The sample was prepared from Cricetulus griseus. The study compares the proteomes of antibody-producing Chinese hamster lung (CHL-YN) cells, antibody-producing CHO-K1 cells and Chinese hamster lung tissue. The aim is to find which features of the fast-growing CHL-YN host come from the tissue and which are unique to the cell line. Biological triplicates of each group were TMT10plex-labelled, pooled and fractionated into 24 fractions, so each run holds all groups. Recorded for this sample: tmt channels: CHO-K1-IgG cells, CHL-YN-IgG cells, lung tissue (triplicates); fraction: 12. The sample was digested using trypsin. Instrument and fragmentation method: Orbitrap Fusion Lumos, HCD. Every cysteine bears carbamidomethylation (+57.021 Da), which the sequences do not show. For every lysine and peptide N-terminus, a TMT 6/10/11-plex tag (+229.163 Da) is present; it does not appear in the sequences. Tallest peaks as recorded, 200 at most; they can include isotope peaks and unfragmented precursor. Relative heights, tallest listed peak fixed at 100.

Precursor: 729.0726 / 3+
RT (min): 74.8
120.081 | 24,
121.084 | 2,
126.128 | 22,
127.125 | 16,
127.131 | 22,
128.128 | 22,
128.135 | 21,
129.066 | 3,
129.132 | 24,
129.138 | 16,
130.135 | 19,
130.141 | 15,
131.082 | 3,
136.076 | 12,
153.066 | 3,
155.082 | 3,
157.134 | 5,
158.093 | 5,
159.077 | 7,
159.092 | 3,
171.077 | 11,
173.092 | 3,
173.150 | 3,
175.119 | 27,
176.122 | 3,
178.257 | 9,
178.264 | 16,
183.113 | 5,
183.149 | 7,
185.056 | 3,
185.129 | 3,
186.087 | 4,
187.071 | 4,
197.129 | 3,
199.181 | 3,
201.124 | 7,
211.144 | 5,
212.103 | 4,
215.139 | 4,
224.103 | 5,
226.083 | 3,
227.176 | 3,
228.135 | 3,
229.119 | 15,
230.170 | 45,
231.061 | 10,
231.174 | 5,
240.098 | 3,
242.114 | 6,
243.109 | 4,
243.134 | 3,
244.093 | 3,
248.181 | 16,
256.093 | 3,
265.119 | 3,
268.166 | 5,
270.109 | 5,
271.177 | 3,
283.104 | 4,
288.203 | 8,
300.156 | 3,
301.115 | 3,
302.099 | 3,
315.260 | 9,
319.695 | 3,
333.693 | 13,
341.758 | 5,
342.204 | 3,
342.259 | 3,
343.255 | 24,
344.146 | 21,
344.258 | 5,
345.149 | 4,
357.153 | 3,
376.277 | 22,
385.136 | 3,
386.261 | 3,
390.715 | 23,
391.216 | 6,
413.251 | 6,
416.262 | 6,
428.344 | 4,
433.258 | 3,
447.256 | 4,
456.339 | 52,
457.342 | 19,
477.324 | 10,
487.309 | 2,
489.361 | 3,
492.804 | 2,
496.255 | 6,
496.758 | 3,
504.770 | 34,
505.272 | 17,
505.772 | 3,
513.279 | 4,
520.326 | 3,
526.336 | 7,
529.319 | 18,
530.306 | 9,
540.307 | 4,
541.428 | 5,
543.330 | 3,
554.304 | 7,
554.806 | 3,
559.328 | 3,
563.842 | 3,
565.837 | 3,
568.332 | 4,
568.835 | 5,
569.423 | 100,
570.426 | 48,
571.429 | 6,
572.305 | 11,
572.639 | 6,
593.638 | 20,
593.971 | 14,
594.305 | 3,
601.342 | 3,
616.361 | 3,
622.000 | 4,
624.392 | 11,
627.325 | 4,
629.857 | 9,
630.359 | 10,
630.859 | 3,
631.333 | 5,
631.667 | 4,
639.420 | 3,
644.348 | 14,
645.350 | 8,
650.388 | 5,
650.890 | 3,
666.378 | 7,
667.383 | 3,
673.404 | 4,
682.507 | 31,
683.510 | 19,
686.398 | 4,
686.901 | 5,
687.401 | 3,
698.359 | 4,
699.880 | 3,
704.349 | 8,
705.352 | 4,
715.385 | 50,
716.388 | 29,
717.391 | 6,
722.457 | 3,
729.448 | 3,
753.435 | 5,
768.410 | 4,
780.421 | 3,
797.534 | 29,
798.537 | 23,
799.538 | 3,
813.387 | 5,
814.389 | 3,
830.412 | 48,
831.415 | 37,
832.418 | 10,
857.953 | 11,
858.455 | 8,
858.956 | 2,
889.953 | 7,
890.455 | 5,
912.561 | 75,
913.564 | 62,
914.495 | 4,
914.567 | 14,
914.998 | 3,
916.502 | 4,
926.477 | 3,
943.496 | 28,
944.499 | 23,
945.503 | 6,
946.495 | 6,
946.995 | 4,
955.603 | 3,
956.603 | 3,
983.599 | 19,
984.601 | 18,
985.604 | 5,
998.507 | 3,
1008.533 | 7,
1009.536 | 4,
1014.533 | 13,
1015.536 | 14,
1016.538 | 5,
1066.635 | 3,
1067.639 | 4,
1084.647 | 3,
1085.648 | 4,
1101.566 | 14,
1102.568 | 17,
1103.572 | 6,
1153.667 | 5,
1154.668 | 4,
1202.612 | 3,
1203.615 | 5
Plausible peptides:
1. LLILDDATSALDANNQLR | very strong
Modifications: only the fixed ones | Calculated mass: 2184.1953 Da | Matched intensity: 67% | Backbone bonds with an ion: 17 of 17 | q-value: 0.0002 | Protein match: Antigen peptide transporter 1 (Tap2, G3HQS9) | Location: 639-656 | Observed mass: 2184.196 Da | Residues the ladder does not order: none
Identified fragments: 569.423 [b3], 912.561 [b6], 913.564 [b6+i], 456.339 [b2], 715.385 [y6], 830.412 [y7], 570.426 [b3+i], 230.170 [tag ion], 831.415 [y7+i], 682.507 [b4], 797.534 [b5], 716.388 [y6+i], 943.496 [y8], 175.119 [y1], 343.255 [b1], 129.132 [tag reporter], 798.537 [b5+i], 944.499 [y8+i], 126.128 [tag reporter], 128.128 [tag reporter], 127.131 [tag reporter], 128.135 [tag reporter], 344.146 [LDD internal], 130.135 [tag reporter], 683.510 [b4+i], 983.599 [b7], 457.342 [b2+i], 984.601 [b7+i], 1102.568 [y10+i], 127.125 [tag reporter], 129.138 [tag reporter], 229.119 [LD internal], 130.141 [tag reporter], 1101.566 [y10], 1015.536 [y9+i], 914.567 [b6+2i], 644.348 [y5], 1014.533 [y9], 231.061 [DD internal], 832.418 [y7+2i], 315.260 [a1], 530.306 [y4], 288.203 [y2], 645.350 [y5+i], 159.077 [SA internal], 201.124 [LD-28 internal], 571.429 [b3+2i], 416.262 [y3], 945.503 [y8+2i], 717.391 [y6+2i], 1103.572 [y10+2i], 231.174 [tag ion+i], 541.428 [a3], 158.093 [y1-17], 344.258 [b1+i], 157.134 [AL-28 internal], 813.387 [y7-17], 1203.615 [y11+i], 1153.667 [b9-18], 985.604 [b7+2i], 1016.538 [y9+2i], 627.325 [y5-17], 1154.668 [b9-18+i], 513.279 [y4-17], 243.109 [NQ internal], 698.359 [y6-17], 187.071 [DA internal], 428.344 [a2], 186.087 [AN internal], 345.149 [LDD internal+i], 1085.648 [b8+i], 300.156 [ALD internal], 814.389 [y7-17+i], 185.129 [AL internal], 1202.612 [y11], 302.099 [DDA internal], 799.538 [b5+2i], 1066.635 [b8-18], 176.122 [y1+i], 271.177 [y2-17], 301.115 [DAN internal], 357.153 [NNQ internal], 956.603 [a7+i], 926.477 [y8-17], 155.082 [AT-18 internal], 1084.647 [b8], 955.603 [a7], 131.082 [SA-28 internal], 342.204 [ILD internal], 199.181 [LI-28 internal], 173.092 [AT internal], 227.176 [LI internal]